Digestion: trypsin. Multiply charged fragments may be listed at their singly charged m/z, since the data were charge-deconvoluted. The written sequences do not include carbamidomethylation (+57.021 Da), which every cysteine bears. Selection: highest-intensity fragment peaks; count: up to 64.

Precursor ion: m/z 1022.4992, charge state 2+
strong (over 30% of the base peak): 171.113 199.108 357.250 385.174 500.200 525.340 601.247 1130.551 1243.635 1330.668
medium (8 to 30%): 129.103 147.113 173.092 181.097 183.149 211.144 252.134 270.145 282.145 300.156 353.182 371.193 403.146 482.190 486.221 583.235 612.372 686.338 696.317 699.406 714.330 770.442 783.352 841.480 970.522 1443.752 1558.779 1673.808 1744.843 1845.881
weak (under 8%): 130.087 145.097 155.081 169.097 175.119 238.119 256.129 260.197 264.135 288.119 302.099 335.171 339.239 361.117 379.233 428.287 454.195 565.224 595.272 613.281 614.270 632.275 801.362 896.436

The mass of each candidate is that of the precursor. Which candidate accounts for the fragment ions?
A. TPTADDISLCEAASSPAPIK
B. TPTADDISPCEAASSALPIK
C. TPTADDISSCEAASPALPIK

The peptide is TPTADDISLCEAASSPAPIK (A). Count of matched b and y ions: 25 for A, 17 for B and 17 for C.

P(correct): 99%
Assignments:
129.103,y1-H2O
130.087,y1-NH3
145.097,internal TA-CO
147.113,y1
155.081,internal TA-H2O
169.097,internal PA
171.113,a2
173.092,internal TA
181.097,b2-H2O
183.149,internal PI-CO
199.108,b2
211.144,internal PI
238.119,internal SPA-H2O
252.134,internal PTA-H2O
256.129,internal SPA
260.197,y2
270.145,internal PTA
282.145,b3-H2O
288.119,internal TAD
300.156,b3
302.099,internal ADD
339.239,y3-H2O
353.182,b4-H2O
357.250,y3
361.117,internal CEA
371.193,b4
379.233,internal PAPI
385.174,internal PTAD
403.146,internal TADD
428.287,y4
486.221,b5
500.200,internal PTADD
525.340,y5
583.235,b6-H2O
601.247,b6
612.372,y6
613.281,internal PTADDI
686.338,a7
696.317,b7-H2O
699.406,y7
714.330,b7
770.442,y8
783.352,b8-H2O
801.362,b8
841.480,y9
896.436,b9-H2O
970.522,y10
1130.551,y11
1243.635,y12
1330.668,y13
1443.752,y14
1558.779,y15
1673.808,y16
1744.843,y17
1845.881,y18